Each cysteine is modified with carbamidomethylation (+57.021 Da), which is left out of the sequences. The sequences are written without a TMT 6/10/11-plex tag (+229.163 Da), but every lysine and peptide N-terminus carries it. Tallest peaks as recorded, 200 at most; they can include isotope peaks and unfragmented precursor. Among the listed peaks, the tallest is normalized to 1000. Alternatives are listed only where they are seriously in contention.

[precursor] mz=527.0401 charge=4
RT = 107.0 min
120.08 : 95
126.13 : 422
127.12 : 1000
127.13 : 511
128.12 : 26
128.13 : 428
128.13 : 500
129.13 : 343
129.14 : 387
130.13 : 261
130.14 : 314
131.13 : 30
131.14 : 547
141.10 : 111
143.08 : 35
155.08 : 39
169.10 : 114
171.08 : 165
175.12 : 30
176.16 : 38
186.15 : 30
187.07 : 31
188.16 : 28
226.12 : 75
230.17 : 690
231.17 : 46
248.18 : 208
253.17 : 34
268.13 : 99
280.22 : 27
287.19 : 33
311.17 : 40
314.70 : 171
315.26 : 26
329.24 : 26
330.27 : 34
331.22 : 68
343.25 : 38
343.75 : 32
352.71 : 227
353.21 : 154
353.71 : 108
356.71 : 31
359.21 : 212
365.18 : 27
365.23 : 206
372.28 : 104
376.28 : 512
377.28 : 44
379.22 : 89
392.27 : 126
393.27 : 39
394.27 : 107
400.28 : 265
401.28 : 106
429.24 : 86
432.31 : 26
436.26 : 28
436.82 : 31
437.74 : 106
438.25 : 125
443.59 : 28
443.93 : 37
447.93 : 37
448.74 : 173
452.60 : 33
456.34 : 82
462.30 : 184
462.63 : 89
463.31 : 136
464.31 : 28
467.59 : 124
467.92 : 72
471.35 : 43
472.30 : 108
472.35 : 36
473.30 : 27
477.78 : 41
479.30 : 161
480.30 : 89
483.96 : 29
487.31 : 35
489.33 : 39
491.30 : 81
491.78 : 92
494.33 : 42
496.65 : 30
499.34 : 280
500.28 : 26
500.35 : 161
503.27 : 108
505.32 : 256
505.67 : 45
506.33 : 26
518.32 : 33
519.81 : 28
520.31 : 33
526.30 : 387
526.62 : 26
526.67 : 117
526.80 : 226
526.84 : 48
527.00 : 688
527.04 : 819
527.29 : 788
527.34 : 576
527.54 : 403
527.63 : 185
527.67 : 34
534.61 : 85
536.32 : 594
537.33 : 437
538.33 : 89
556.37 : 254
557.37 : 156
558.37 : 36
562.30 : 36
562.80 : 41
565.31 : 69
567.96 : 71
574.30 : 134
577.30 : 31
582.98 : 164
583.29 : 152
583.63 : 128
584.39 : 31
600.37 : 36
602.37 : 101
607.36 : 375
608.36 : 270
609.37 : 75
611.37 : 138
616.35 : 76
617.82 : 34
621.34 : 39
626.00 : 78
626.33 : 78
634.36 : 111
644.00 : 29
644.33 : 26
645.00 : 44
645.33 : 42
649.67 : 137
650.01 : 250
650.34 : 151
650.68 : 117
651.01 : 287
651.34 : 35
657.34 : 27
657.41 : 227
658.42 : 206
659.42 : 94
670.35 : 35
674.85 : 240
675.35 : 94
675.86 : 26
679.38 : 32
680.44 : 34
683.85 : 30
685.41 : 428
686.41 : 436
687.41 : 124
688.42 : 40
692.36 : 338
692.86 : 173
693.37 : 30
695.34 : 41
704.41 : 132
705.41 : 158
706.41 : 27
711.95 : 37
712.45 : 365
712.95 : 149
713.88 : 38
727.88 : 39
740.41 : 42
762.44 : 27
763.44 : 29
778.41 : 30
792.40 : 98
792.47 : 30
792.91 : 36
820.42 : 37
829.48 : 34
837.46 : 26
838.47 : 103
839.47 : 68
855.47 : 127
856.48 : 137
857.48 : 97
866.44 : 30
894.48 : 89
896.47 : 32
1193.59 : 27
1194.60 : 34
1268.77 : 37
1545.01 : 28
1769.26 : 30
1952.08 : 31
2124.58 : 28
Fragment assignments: 376.28 y1 +K; 505.32 y2 +E; 253.17 y2^2; 634.36 y3 +E; 705.41 y4 +A; 820.42 y5 +D; 562.30 y7^2 +FR; 674.85 y9^2 +PQ; 582.98 y12^3 +LRE; 359.21 b1 +E; 472.30 b2 +L; 314.70 b3^2 +R; 379.22 b4^2 +E; 491.78 b6^2 +PQ; 565.31 b7^2 +F; 429.24 b8^3 +R; 467.59 b9^3 +D; 577.30 b12^3 +AEE; 487.31 y2-H2O; 616.35 y3-H2O; 617.82 y8-NH3^2; 611.37 b3-NH3; 740.41 b4-NH3; 837.46 b5-NH3; 692.36 b9-NH3^2; 727.88 b10-NH3^2; 792.40 b11-NH3^2; 331.22 a1; 527.04 parent^4; 120.08 imm F; 230.17 tag ion; 126.13 tag reporter; 127.12 tag reporter; 127.13 tag reporter; 128.12 tag reporter; 128.13 tag reporter; 128.13 tag reporter; 129.13 tag reporter; 129.14 tag reporter; 130.13 tag reporter; 130.14 tag reporter; 131.13 tag reporter; 131.14 tag reporter; 231.17 tag ion iso1; 377.28 y1 iso1; 467.92 b9^3 iso1; 473.30 b2 iso1; 506.33 y2 iso1; 527.29 parent^4 iso1; 527.54 parent^4 iso2; 562.80 y7^2 iso1; 675.35 y9^2 iso1; 675.86 y9^2 iso2; 692.86 b9-NH3^2 iso1; 693.37 b9-NH3^2 iso2; 706.41 y4 iso1; 792.91 b11-NH3^2 iso1
Rank 1: ELREPQFRDAEEK
Estimated probability: 99%
Other candidates: none in contention
Modifications: only the fixed ones
Monoisotopic mass: 2104.1319 Da
Precursor mass error: -0.3 ppm
Matched intensity: 43%
Cleavages seen: 11 of 12
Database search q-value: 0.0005
Protein match: DNA repair protein RAD50 (RAD50, Q92878)
Species: Homo sapiens
Observed mass: 2104.131 Da
Order not fixed by the main ion series: P5-Q6

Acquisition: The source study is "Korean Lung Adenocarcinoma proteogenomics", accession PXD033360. Sample from Homo sapiens. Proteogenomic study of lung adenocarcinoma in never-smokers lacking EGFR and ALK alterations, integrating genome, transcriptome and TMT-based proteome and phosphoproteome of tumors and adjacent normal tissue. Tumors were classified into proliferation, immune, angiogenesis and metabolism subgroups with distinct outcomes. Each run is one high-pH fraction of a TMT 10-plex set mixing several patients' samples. Sample conditions: material: lung tissue; clinical group: never-smoker lung adenocarcinoma without EGFR or ALK alteration; extract: tryptic peptides, high-pH reversed-phase fraction, global proteome; fraction: 21. The enzyme used for digestion was trypsin. For these measurements the instrument was Q Exactive and fragmentation was done by HCD.